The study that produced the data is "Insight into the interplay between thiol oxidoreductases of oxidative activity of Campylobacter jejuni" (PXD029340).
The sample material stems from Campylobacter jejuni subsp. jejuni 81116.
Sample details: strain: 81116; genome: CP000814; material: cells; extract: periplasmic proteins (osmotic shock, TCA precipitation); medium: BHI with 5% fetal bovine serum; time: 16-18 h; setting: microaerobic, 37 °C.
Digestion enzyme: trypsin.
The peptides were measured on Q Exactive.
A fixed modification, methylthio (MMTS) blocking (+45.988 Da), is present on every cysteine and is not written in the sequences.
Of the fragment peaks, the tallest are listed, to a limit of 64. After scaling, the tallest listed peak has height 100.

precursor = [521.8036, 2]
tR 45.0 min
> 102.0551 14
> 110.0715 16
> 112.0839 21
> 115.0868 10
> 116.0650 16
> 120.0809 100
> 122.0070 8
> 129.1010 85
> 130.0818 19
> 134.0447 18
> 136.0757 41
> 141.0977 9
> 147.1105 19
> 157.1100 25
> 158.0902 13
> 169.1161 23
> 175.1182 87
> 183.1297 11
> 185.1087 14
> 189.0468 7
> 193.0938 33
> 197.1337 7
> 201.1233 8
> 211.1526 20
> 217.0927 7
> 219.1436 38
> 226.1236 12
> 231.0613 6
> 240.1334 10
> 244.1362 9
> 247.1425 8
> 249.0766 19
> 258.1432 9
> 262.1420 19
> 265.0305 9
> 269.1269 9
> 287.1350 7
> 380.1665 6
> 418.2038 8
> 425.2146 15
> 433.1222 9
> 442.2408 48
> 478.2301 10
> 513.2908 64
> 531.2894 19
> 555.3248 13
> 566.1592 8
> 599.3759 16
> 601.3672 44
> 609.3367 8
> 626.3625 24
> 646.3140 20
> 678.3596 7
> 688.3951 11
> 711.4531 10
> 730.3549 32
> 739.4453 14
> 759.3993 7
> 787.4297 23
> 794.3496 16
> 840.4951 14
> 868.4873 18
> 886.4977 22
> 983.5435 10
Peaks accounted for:
m/z 175.1182: y1 +R
m/z 601.3672: y5
m/z 787.4297: y7 +AD
m/z 886.4977: y8 +V
m/z 442.2408: b4
m/z 555.3248: b5 +I
m/z 626.3625: b6 +A
m/z 739.4453: b7 +L
m/z 868.4873: b8 +E
m/z 157.1100: y1-H2O
m/z 158.0902: y1-NH3
m/z 287.1350: y2-NH3
m/z 425.2146: b4-NH3
m/z 609.3367: b6-NH3
m/z 711.4531: a7
m/z 840.4951: a8
m/z 513.2908: precursor-NH3++
m/z 102.0551: imm E
Best candidate: RVADIALER, probability 99%
Calculated mass: 1041.5931 Da
Precursor error: -0.4 ppm
Bond coverage: 7 of 8
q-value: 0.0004
Protein: Aspartate ammonia-lyase (aspA, A0A5T2CP69)
Residues: 434-442
Order taken from the database: A3-D4